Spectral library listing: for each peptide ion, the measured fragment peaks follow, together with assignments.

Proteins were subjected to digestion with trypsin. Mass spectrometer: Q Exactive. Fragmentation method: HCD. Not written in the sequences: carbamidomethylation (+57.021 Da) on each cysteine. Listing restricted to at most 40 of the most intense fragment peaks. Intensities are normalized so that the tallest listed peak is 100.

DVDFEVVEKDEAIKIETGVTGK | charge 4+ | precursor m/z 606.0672
```
(169.097,8);
(175.119,5);
(185.128,7) internal-AI;
(187.108,100) a(2);
(187.144,20);
(201.123,11) internal-VT;
(204.134,10) y(2);
(207.113,7);
(215.102,16) b(2);
(215.139,11);
(229.118,7) internal-EV;
(235.107,41) internal-DF-CO;
(240.134,6);
(242.150,9);
(249.123,5) internal-FE-CO;
(263.102,20) internal-DF;
(277.118,7) internal-FE;
(305.182,14) y(3);
(330.129,5) b(3);
(392.145,20) internal-DFE;
(430.277,5);
(491.214,6) internal-VDFE;
(561.318,6);
(562.320,8) y(6);
(658.340,14);
(691.362,10) y(7);
(736.384,5) y(20)+++;
(736.720,9) y(20)+++ isotope;
(744.917,6) y(14)++;
(745.418,6) y(14)++ isotope;
(757.408,6);
(795.417,7);
(804.445,13) y(8);
(809.437,9) y(15)++;
(856.475,5);
(858.972,10) y(16)++;
(908.506,6) y(17)++;
(932.541,7) y(9);
(996.507,5);
(1026.584,6)
```
Match confidence: 0.99

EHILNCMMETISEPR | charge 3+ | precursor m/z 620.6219
```
(129.102,7);
(133.043,11) imm(C(cam));
(136.076,16);
(158.092,5) y(1)-NH3;
(175.119,21) y(1);
(187.144,16) internal-TI-CO;
(201.123,9) internal-IS;
(213.087,7);
(215.139,21) internal-TI;
(221.103,7);
(243.134,17);
(249.098,18) b(2)-H2O;
(255.145,30) y(2)-NH3;
(261.090,10) internal-ME;
(267.109,26) b(2);
(272.172,100) y(2);
(304.163,7) b(5)++;
(312.677,7);
(344.127,5);
(362.183,12) b(3)-H2O;
(375.173,9) b(6)-H2O++;
(380.193,31) b(3);
(384.179,11) b(6)++;
(401.214,6) y(3);
(488.246,69) y(4);
(493.277,10) b(4);
(589.309,6) b(5)-H2O;
(601.330,29) y(5);
(607.319,14) b(5);
(676.341,11);
(702.378,49) y(6);
(749.339,9) b(6)-H2O;
(767.349,34) b(6);
(807.380,6);
(813.410,14) y(7)-H2O;
(831.420,35) y(7);
(898.389,19) b(7);
(898.470,6);
(944.449,7) y(8)-H2O;
(962.461,24) y(8)
```
Match confidence: 0.99